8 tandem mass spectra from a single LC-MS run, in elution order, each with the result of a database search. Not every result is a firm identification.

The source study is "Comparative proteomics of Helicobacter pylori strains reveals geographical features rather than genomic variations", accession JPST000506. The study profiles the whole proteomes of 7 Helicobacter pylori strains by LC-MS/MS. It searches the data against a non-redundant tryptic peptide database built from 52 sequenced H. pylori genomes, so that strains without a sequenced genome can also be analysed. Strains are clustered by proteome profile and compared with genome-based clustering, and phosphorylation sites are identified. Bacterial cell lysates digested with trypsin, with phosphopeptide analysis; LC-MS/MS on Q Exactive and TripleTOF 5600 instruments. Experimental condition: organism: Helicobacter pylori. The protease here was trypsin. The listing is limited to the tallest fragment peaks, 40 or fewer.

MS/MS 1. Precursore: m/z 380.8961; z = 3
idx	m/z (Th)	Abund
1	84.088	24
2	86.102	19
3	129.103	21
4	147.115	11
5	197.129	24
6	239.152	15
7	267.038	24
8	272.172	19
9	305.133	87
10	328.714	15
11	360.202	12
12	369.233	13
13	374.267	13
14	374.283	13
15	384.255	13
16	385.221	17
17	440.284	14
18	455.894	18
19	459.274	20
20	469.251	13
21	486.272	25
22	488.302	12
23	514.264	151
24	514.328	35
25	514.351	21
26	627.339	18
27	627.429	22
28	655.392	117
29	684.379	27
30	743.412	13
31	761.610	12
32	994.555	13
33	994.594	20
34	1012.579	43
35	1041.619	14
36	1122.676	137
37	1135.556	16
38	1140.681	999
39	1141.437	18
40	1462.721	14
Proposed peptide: not identified

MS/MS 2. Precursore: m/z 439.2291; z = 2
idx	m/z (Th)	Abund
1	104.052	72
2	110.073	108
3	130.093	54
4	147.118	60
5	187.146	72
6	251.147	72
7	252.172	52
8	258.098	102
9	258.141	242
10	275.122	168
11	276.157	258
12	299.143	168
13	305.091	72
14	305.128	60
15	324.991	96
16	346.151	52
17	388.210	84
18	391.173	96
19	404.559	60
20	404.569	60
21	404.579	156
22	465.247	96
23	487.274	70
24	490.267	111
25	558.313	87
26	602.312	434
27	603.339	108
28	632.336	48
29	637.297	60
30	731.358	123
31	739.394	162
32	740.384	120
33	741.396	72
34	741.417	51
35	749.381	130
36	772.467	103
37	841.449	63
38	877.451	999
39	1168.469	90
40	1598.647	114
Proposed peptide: HHLVDEK, very high, 98%
Mods: none
Elemental formula: C38H60N12O12
Taxon: Helicobacter pylori
Assignments:
110.073: H immonium
258.141: y2-H2O
275.122: b2
276.157: y2
388.210: b3
465.247: HLVD internal
487.274: b4
602.312: b5
603.339: y5
731.358: b6
740.384: y6
877.451: prec

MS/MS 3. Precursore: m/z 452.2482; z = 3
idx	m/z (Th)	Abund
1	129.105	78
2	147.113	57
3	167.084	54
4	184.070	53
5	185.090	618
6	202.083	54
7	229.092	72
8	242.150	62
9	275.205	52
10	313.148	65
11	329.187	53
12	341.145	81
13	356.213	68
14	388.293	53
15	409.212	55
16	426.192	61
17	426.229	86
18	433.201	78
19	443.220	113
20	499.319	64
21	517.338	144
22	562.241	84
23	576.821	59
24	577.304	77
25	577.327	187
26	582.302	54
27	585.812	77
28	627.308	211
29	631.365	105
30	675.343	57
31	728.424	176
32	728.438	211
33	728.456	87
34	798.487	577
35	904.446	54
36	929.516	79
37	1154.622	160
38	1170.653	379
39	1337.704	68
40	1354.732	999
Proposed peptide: YTFTNPKDLKK, very low, 20% / [Carbamidomethyl]-LAPSSIGLEPWK, very low, 15%
Assignments, assuming the first:
147.113: y1
275.205: y2
388.293: y3
728.456: y6
1354.732: prec

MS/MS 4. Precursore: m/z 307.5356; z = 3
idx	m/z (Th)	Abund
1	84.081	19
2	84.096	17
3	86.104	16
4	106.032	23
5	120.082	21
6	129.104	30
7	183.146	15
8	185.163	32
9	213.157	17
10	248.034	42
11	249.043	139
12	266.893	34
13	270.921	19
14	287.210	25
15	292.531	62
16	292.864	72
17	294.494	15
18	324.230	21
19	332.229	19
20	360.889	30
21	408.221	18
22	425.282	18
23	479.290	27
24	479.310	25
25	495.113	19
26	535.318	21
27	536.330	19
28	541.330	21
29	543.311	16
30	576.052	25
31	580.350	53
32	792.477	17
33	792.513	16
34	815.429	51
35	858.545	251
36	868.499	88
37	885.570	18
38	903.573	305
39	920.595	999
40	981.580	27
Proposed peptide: KVITFK[Carbamidomethyl]K, very low, 35%
Assignments:
84.081: K-NH3 immonium
120.082: F immonium
129.104: y1-H2O
324.230: b3-NH3
332.229: y2
425.282: b4-NH3
479.290: y3
580.350: y4
792.513: y6
920.595: prec

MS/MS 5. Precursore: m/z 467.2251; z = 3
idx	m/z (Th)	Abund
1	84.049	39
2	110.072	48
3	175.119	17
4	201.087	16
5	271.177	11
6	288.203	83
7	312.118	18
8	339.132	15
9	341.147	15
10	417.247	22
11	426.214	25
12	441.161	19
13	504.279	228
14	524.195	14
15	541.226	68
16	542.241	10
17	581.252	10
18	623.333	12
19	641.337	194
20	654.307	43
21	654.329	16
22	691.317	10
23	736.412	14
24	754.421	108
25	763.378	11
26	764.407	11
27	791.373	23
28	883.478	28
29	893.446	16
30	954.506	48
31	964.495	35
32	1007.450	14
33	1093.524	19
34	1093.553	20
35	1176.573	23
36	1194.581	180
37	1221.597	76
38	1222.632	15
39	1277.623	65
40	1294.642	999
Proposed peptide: no reliable match

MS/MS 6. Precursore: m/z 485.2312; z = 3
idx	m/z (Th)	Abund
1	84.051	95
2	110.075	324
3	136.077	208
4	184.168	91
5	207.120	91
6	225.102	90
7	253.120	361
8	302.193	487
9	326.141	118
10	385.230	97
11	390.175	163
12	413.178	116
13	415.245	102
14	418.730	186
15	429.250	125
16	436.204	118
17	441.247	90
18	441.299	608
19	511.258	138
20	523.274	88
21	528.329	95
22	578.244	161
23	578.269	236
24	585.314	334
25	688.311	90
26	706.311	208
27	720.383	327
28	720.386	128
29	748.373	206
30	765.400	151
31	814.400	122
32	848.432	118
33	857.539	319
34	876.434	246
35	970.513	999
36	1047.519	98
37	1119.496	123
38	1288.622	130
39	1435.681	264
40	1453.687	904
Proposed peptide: [Carbamidomethyl]-KRENYQSTHSF, low, 40% / K[Carbamidomethyl]RENYQSTHSF, very low, 30% / KRE[Carbamidomethyl]NYQSTHSF, very low, 5%
Assignments, assuming the first:
136.077: Y immonium
253.120: y2
390.175: y3
413.178: STHS internal
585.314: b4
688.311: y6-H2O
706.311: y6
720.383: a5
748.373: b5
876.434: b6
1288.622: b10
1453.687: prec

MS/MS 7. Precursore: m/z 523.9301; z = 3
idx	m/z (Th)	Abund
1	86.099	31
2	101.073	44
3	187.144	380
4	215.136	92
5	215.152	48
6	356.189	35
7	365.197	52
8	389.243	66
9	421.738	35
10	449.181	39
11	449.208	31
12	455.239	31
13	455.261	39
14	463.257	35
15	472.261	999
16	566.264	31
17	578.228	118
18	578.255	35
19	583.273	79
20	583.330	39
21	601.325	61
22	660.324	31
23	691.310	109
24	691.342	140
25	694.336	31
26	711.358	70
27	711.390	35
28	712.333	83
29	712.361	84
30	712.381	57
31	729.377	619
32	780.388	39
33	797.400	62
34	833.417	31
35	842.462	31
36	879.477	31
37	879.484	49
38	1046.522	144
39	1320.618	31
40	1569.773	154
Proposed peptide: [Carbamidomethyl]-LHTKNEVLENC[Carbamidomethyl]R, very low, 20% / LHTK[Carbamidomethyl]NEVLENC[Carbamidomethyl]R, very low, 5% / LH[Carbamidomethyl]TKNEVLENC[Carbamidomethyl]R, very low, 5% / LHTKNE[Carbamidomethyl]VLENC[Carbamidomethyl]R, very low, 5%
Assignments, assuming the first:
86.099: L/I immonium
578.228: y4
691.310: y5
691.342: y11-H2O++
780.388: b6
879.477: b7
1569.773: prec

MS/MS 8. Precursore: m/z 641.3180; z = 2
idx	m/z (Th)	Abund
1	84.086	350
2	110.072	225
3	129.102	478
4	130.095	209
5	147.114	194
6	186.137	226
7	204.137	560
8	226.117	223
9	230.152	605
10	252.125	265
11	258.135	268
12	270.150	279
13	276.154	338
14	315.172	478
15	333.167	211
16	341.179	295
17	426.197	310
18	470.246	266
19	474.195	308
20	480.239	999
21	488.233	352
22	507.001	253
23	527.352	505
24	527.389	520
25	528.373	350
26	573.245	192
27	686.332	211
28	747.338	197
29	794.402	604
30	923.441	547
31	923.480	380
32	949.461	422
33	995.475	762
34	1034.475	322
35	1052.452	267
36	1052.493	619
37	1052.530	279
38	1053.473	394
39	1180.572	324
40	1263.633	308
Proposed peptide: TKEESQVFE[Carbamidomethyl]K, moderate, 75%
Assignments:
129.102: y1-H2O
147.114: y1
230.152: b2
315.172: y2-H2O
341.179: b3-H2O
480.239: y3
488.233: b4
794.402: y6
923.441: y7
949.461: b8
1034.475: y8-H2O
1052.493: y8
1180.572: y9